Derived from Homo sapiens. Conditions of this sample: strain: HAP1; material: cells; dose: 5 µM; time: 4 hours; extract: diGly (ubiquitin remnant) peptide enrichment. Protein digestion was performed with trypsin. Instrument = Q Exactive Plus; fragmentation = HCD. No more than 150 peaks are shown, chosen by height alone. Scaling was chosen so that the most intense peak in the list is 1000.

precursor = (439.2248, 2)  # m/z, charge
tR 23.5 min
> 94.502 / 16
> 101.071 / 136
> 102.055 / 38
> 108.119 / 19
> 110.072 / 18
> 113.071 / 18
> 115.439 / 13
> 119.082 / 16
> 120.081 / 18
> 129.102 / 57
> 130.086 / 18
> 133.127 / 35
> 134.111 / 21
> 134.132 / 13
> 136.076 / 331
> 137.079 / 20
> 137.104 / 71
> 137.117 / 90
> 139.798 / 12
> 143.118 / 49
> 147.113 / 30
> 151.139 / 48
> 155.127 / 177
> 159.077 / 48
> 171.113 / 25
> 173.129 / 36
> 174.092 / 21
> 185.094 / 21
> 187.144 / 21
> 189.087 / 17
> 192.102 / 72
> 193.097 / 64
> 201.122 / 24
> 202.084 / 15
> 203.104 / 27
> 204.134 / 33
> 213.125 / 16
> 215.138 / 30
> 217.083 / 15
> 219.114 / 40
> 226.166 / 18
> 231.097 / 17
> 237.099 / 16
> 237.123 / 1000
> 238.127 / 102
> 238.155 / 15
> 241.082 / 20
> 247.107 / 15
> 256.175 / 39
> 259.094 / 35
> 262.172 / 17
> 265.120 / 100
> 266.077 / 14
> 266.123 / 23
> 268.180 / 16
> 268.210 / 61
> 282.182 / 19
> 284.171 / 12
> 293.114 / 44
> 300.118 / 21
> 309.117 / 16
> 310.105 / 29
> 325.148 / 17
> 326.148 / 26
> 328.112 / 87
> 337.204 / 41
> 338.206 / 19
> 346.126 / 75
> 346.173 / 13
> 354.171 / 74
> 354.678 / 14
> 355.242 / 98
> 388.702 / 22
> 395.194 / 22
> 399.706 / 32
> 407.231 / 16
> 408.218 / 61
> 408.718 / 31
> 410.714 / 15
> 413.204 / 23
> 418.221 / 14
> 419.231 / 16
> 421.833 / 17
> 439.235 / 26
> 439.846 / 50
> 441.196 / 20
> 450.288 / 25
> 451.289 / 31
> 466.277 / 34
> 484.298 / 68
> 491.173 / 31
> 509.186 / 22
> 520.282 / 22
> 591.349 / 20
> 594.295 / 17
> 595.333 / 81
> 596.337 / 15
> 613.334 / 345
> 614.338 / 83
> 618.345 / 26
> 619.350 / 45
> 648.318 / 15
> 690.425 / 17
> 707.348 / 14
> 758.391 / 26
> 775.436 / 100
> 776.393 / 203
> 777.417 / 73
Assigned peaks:
155.13: y1+
268.21: y2+
355.24: y3+
613.33: y5+
776.39: y6+
388.70: y6++
265.12: b2+
137.12: y1-H2O+
466.28: y4-H2O+
758.39: y6-H2O+
247.11: b2-H2O+
237.12: a2+
173.13: SI-CO internal
189.09: ES-CO internal
201.12: SI internal
217.08: ES internal
231.10: EE-CO internal
241.08: EE-H2O internal
259.09: EE internal
293.11: YE internal
346.13: EES internal
509.19: YEES internal
102.06: E immonium
136.08: Y immonium
137.08: Y immonium iso1
238.13: a2+ iso1
266.12: b2+ iso1
614.34: y5+ iso1
Peptide: TYEESIK[Label:13C(6)15N(2)] 0.95
Modifications: a heavy SILAC label on K7
Formula: C32[13C]6H60N6[15N]2O15
Calculated mass: 876.4320 Da
Source protein: Sentrin-specific protease 6 (SENP6, Q9GZR1)
Position in protein: 598-604
Protein's organism: Homo sapiens
Measured neutral mass: 876.435 Da
Order taken from the database: none